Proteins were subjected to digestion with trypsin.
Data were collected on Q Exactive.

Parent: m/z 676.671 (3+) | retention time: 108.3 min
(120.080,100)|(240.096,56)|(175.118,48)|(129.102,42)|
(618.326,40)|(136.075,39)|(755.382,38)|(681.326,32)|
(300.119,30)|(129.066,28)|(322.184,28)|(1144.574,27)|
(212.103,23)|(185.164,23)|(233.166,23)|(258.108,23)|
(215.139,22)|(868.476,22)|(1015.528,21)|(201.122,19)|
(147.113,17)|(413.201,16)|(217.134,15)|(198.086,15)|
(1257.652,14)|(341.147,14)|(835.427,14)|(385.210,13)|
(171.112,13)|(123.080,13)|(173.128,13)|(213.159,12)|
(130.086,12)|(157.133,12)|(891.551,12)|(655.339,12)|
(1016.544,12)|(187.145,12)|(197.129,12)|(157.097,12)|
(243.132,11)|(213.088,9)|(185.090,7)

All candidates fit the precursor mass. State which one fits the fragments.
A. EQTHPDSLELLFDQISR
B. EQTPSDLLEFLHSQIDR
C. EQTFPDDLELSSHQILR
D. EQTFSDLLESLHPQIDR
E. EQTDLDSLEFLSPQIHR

The answer is B, EQTPSDLLEFLHSQIDR.

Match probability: 99%
Fragment ions: 120.080 is imm. F, 240.096 is b2-H2O, 175.118 is y1, 618.326 is y5, 755.382 is y6, 300.119 is internal PSD, 1144.574 is y9, 258.108 is b2, 215.139 is internal LE-CO, 868.476 is y7, 1015.528 is y8, 413.201 is internal PSDL, 1257.652 is y10, 341.147 is b3-H2O, 835.427 is y14++, 157.097 is internal PS-CO, 243.132 is internal LE, 185.090 is internal PS